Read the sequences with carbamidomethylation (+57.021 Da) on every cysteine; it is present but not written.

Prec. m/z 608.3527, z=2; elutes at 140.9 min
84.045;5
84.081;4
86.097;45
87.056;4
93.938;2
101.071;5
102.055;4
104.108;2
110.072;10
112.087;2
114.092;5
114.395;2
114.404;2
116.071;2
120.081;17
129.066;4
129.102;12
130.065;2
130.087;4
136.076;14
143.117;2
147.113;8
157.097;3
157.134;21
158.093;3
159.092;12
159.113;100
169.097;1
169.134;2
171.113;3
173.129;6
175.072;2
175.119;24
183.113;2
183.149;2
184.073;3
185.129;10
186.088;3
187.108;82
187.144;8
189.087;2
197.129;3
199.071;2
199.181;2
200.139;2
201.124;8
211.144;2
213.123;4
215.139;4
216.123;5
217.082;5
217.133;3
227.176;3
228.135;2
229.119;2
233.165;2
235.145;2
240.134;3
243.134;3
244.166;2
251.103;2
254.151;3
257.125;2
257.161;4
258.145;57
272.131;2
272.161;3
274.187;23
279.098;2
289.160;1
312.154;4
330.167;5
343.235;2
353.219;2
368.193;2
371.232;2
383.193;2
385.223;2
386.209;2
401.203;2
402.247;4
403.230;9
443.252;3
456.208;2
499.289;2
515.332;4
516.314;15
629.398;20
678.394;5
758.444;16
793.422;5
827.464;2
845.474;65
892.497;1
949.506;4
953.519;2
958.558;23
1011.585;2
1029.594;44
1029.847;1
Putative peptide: SVALSELLEVR
ID confidence: 99%
Molecular formula: C53H94N14O18
Error: +3.1 ppm
Bonds covered: 9 of 10
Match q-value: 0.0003
Taxon: Caenorhabditis elegans
Measured neutral mass: 1214.691 Da
Residues whose order the peaks leave open: S1-V2
Peak annotations:
* 84.05 = imm(E-H2O)
* 86.10 = imm(L/I)
* 102.06 = imm(E)
* 112.09 = imm(R-NH3)
* 143.12 = internal VA-CO
* 157.13 = internal AL-CO
* 158.09 = y1-NH3
* 159.11 = a2
* 169.10 = b2-H2O
* 171.11 = internal VA
* 173.13 = internal LS-CO
* 175.12 = y1
* 183.11 = internal LS-H2O
* 185.13 = internal AL
* 187.11 = b2
* 189.09 = internal SE-CO
* 199.07 = internal SE-H2O
* 199.18 = internal LL-CO
* 201.12 = internal LS
* 215.14 = internal EL-CO
* 217.08 = internal SE
* 227.18 = internal LL
* 229.12 = internal EV
* 240.13 = b3-H2O
* 243.13 = internal EL
* 254.15 = internal ALS-H2O
* 257.16 = y2-NH3
* 258.15 = b3
* 272.16 = internal ALS
* 274.19 = y2
* 312.15 = internal LSE-H2O
* 330.17 = internal LSE
* 343.24 = a4
* 353.22 = b4-H2O
* 371.23 = b4
* 385.22 = y3-H2O
* 401.20 = internal ALSE
* 403.23 = y3
* 443.25 = internal LSEL
* 499.29 = y4-NH3
* 516.31 = y4
* 629.40 = y5
* 758.44 = y6
* 827.46 = y7-H2O
* 845.47 = y7
* 958.56 = y8
* 1011.59 = y9-H2O
* 1029.59 = y9

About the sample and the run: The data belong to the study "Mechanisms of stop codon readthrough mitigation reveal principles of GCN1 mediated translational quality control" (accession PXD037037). The study covers Caenorhabditis elegans and Homo sapiens. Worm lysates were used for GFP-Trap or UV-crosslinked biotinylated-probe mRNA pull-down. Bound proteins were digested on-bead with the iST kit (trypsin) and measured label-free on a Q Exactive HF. Digest: trypsin. MS/MS on Q Exactive HF, fragmentation by HCD.